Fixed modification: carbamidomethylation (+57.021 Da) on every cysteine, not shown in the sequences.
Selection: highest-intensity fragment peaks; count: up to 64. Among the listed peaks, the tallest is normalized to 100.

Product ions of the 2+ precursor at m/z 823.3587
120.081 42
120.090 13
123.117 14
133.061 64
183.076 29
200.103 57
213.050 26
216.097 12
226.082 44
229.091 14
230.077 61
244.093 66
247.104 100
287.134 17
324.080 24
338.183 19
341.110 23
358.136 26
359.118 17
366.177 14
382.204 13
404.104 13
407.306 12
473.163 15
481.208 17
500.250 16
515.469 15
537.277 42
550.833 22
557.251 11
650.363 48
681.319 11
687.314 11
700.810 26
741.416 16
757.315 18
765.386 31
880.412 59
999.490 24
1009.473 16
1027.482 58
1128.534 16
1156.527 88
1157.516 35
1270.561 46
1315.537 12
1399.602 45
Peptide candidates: {"AQSIHIDDFENENN": "99%"}
Modifications: none; Chemical formula: C68H100N20O28; Calculated monoisotopic mass: 1644.7016 Da; Explained intensity: 76%; Bond coverage: 11 of 13; Neutral mass: 1644.703 Da
Labelled peaks:
  120.081 Imm-F
  133.061 y1
  183.076 b2-NH3
  200.103 b2
  216.097 QS internal
  226.082 EN-H2O internal
  229.091 y2-H2O
  230.077 y2-NH3
  244.093 EN internal
  247.104 y2
  287.134 b3
  338.183 SIH internal
  358.136 y3-H2O
  359.118 y3-NH3
  366.177 HID internal
  382.204 b4-H2O
  473.163 y4-NH3
  537.277 b5
  650.363 b6
  765.386 b7
  880.412 b8
  999.490 a9
  1009.473 b9-H2O
  1027.482 b9
  1128.534 a10
  1156.527 b10
  1270.561 b11
  1399.602 b12

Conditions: The specimen is from Saccharomyces cerevisiae. Conditions of this sample: strain: VBD2070; material: meiotic cells; genotype: ndt80 deletion, Exo1-TAP, inducible CDC5; treatment: CDC5 induction; time: 8 h 15 min in meiosis (1 h 15 min after CDC5 induction); medium: sporulation medium; extract: Exo1-TAP pull-down, excised gel band. Peptides were produced with trypsin as the protease. Acquired on Q Exactive HF-X with HCD.